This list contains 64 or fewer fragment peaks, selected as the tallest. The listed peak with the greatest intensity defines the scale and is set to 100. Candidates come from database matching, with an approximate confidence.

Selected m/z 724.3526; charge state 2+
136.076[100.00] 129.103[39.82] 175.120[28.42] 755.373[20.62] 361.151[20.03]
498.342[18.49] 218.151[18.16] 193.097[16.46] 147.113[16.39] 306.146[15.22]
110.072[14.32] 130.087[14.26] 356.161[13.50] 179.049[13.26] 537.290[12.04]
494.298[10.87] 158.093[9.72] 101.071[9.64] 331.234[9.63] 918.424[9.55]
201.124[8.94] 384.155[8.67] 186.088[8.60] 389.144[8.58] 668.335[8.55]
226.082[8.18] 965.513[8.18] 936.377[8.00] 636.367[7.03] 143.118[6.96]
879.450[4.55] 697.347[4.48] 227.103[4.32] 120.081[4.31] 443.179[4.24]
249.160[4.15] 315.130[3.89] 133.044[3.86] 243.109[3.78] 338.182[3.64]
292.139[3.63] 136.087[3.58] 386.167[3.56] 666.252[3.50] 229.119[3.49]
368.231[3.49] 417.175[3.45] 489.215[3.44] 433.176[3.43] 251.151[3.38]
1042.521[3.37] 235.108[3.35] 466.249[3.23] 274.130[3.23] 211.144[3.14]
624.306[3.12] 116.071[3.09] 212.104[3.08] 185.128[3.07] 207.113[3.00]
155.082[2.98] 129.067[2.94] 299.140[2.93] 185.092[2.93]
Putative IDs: {"QGGYYDQAAYLAK": "90%"}
Formula: C66H94N16O21; Calculated monoisotopic mass: 1446.6779 Da; Mass error: +8.8 ppm; Intensity explained: 55%; Protein match: E3 ubiquitin-protein ligase PEP5 (NCU05422, Q7SC32); Position in protein: 487-499; Neutral mass: 1446.691 Da; Stretches of unproven order: Q1-G2, D6-Q7
Assignments:
136.076,imm(Y)
129.103,y_1-H2O
218.151,y_2
147.113,y_1
306.146,AAY internal
130.087,y_1-NH3
494.298,y_4
158.093,a_2
101.071,a_1
331.234,y_3
201.124,y_2-NH3
384.155,GYY internal
186.088,b_2
389.144,b_4-NH3
226.082,b_3-NH3
936.377,b_9-H2O
636.367,y_6
879.450,y_8
315.130,DQA internal
243.109,b_3
386.167,DQAA internal
666.252,b_6-H2O
1042.521,y_9
235.108,AY internal
185.128,LA internal
207.113,AY-CO internal

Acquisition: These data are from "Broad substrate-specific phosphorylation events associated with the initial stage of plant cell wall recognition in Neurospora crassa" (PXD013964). The sample was sourced from Neurospora crassa. Recorded for this sample: strain: FGSC 2489; genotype: wild type; medium: Vogel's salts, pre-grown on 2% sucrose; treatment: D-xylose; dose: 2 mM; time: 2 minute. Protein cleavage by trypsin. The mass spectrometer was Q Exactive.